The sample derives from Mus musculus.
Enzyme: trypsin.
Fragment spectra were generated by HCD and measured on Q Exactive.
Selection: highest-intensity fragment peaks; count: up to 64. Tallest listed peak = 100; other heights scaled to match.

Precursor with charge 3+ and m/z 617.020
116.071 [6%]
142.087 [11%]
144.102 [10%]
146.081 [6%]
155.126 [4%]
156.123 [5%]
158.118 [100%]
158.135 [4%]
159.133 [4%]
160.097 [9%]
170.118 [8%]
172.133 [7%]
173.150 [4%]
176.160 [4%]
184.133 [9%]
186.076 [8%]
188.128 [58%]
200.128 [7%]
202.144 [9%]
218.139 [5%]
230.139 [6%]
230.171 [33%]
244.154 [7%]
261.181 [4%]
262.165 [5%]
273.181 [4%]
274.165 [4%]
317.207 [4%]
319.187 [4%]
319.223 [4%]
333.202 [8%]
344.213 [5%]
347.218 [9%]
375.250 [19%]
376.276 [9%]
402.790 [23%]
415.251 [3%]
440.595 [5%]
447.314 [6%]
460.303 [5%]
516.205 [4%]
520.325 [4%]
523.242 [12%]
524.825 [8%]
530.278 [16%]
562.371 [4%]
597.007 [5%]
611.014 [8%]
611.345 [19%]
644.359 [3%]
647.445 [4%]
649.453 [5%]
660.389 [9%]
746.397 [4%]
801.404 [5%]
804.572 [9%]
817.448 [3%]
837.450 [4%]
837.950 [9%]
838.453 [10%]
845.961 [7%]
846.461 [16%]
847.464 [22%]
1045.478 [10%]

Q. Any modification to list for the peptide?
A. Yes. Modification list: a TMT 6/10/11-plex tag on the N-terminus, a TMT 6/10/11-plex tag on K8 and a TMT 6/10/11-plex tag on K10.

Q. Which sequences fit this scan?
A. (tmt)-NADRDEDK(tmt)AK(tmt) - 99%

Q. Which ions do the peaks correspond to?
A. tag ion 230.171, y3²⁺ 402.790, parent-NH3³⁺ 611.345, b3 530.278, b7²⁺ 523.242, b7 1045.478, y7²⁺ 660.389, y1 376.276, y3 804.572, y5²⁺ 524.825, parent-H2O³⁺ 611.014, y2 447.314, b1 344.213, y4²⁺ 460.303, y7³⁺ 440.595, b5 801.404, int(DRDE) 516.205, b2 415.251